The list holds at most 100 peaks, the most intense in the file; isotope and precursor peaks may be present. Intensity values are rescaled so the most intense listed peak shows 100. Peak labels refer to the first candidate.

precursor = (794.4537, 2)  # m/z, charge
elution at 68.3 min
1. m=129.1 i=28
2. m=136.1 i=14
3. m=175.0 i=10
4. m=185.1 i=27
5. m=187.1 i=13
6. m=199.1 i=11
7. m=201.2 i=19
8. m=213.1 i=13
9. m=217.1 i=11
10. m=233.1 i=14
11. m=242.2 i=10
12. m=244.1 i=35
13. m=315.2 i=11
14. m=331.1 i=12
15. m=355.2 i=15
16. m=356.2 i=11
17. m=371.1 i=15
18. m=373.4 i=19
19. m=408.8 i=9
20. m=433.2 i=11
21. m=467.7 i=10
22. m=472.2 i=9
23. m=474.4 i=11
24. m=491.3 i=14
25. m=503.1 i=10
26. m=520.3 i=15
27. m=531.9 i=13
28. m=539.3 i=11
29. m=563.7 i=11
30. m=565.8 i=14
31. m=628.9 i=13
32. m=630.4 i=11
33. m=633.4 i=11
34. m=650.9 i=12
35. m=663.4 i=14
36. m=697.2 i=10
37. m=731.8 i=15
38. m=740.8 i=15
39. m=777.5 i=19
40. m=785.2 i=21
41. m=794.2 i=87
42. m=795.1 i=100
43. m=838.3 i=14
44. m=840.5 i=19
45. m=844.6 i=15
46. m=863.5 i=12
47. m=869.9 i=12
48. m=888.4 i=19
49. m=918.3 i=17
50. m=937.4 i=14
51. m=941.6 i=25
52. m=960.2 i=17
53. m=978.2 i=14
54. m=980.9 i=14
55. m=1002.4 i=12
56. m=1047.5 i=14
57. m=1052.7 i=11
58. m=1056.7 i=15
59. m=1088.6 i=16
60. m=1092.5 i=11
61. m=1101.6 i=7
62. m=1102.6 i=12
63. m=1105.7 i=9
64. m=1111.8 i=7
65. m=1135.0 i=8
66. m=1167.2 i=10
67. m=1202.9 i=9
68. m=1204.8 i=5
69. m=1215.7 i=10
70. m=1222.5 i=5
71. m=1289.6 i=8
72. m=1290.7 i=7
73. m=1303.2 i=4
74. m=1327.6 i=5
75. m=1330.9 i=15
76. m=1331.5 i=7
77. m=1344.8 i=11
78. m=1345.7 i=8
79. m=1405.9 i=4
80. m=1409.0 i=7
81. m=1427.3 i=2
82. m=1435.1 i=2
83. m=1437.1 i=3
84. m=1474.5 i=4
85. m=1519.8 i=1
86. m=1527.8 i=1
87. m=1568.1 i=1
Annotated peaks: y2 244.1, y3 373.4, y7 840.5, y8 941.6, y9 1088.6, y11 1330.9, b9 1102.6, b10 1215.7, b11 1344.8, y1-18 129.1, b5-17 630.4, b11-17 1327.6, a4 472.2, y3-18 or y6-18^2 355.2, b11 isotope 1345.7
Shortlist:
* KEELFTLQLIEPK, high
Modifications: none | Elemental formula: C74H122N16O22 | Error: +0.6 ppm | Share of listed intensity explained: 20% | Backbone bonds with an ion: 7 of 12 | Organism: Mus musculus | Residues whose order the peaks leave open: K1-E2, E3-L4, L7-L9, P12-K13

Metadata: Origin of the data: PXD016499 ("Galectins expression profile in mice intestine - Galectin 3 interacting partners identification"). The sample comes from Mus musculus. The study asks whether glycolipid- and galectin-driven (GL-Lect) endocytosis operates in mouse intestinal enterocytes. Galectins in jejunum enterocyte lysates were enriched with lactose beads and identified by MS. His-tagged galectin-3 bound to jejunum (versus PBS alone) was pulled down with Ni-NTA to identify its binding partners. Proteins were digested with trypsin. Fragmented using HCD. Expect fragment mass errors of up to 0.5 m/z.